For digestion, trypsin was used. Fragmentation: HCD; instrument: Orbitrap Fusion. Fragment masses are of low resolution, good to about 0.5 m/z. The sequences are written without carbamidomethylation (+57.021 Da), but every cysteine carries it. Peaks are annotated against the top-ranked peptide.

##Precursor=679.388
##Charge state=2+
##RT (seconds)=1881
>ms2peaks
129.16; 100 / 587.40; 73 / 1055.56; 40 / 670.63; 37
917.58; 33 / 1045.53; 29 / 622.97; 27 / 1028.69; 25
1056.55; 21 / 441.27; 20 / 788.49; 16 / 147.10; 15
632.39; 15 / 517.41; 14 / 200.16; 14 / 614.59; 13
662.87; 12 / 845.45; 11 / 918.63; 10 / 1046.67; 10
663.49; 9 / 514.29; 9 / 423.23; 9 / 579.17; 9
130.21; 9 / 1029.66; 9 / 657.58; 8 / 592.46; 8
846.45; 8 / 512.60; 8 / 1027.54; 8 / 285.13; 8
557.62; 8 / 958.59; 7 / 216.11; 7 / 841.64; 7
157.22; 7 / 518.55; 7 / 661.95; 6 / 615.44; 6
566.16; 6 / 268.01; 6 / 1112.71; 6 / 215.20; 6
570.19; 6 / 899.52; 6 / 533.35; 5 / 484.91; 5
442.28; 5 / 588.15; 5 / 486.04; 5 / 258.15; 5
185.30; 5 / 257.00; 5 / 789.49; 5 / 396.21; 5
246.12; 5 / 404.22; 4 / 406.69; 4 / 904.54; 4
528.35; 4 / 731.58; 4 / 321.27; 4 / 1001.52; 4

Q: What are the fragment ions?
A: {"147.10": "y1", "246.12": "y2", "404.22": "y4", "517.41": "y5", "632.39": "y6", "731.58": "y7", "788.49": "y8", "917.58": "y9", "1045.53": "y10", "587.40": "y11^2", "622.97": "y12^2", "441.27": "b4", "1112.71": "b11", "129.16": "y1-18", "899.52": "y9-18", "1027.54": "y10-18", "514.29": "y10-18^2", "423.23": "b4-18", "157.22": "a2", "670.63": "precursor-18^2", "442.28": "b4+i", "518.55": "y5+i", "789.49": "y8+i", "918.63": "y9+i", "1046.67": "y10+i"}

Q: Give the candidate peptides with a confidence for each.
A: {"IAKQEGVDLSAVK": "99%"}

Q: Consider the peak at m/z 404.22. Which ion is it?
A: m/z 404.22 represents y4, namely the last 4 residues (SAVK), charge 1+.

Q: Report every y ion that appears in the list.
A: y1, y2, y4, y5, y6, y7, y8, y9, y10, y11 and y12.

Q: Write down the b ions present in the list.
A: b4 and b11.